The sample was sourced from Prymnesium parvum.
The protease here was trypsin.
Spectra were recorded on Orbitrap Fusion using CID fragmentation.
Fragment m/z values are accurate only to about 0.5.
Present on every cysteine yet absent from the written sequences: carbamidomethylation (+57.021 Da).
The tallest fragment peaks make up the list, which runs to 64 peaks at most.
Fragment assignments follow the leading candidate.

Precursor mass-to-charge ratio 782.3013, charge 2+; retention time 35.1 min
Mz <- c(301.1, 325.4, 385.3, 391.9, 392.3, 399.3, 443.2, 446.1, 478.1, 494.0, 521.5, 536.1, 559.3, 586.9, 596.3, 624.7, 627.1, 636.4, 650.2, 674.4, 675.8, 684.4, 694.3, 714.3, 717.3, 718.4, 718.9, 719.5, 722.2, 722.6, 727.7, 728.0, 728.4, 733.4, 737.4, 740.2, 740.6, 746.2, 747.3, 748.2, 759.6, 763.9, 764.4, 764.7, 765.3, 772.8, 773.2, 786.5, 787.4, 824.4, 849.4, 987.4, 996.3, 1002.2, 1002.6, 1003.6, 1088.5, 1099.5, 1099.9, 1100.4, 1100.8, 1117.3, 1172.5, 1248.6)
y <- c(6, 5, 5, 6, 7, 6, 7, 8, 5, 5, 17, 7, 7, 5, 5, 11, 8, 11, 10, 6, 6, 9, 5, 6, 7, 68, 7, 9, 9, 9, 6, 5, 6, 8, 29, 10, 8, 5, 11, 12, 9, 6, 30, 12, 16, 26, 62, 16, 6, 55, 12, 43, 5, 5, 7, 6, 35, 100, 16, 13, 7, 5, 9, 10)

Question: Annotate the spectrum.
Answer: p-H2O++ at 773.2, y7 at 824.4, y8 at 987.4, y9 at 1088.5, y6 at 737.4, y10++ at 624.7, b6 at 740.2, y5 at 650.2, y10 at 1248.6, b10 at 1172.5, y3 at 392.3, b5-H2O at 559.3

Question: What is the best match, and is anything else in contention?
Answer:
1) IDSCTYSSEEGCR 0.99

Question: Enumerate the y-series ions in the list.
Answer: y3, y5, y6, y7, y8, y9 and y10.

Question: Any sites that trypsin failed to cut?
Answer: There are none.

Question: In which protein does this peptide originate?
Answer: EGF-like domain-containing protein (AB1Y20_000135, A0AB34K4H1), residues 2467 to 2479.